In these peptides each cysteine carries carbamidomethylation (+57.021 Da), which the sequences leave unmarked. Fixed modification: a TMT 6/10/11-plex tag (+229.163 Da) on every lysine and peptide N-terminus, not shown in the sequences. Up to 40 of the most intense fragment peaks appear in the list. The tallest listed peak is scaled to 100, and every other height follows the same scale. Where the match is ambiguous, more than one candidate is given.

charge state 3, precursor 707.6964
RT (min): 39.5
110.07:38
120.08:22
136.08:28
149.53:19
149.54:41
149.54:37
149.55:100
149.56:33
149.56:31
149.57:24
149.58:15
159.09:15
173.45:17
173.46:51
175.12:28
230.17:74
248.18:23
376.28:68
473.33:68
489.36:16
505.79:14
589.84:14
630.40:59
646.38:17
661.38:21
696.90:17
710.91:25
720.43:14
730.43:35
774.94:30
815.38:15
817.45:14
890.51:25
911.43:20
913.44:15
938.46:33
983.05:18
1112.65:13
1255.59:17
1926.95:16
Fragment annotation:
376.28  y1 +K
473.33  y2 +P
911.43  b6
1255.59  b9 +MNV
110.07  immonium H
120.08  immonium F
136.08  immonium Y
230.17  whole tag
Best hit: CFPGYGMNVQQHPK
Reliability: 90%
Chemical formula: C89[13C]8H147N23[15N]2O24S2
Monoisotopic mass: 2120.0701 Da
Matched intensity: 28%
Backbone bonds with an ion: 4 of 13
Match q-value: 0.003
Precursor neutral mass: 2120.067 Da
Order not shown by the fragments: C1-G6, M7-V9, Q10-H12

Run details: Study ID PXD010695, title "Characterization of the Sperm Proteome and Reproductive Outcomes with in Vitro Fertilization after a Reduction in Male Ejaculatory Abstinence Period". The analysed material came from Homo sapiens. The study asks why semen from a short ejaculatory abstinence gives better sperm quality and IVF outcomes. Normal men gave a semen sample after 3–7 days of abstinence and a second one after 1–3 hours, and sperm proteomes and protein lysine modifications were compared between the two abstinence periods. Recorded for this sample: material: sperm from semen; clinical group: normal. Enzyme: trypsin. Mass spectrometer Orbitrap Fusion, fragmentation HCD.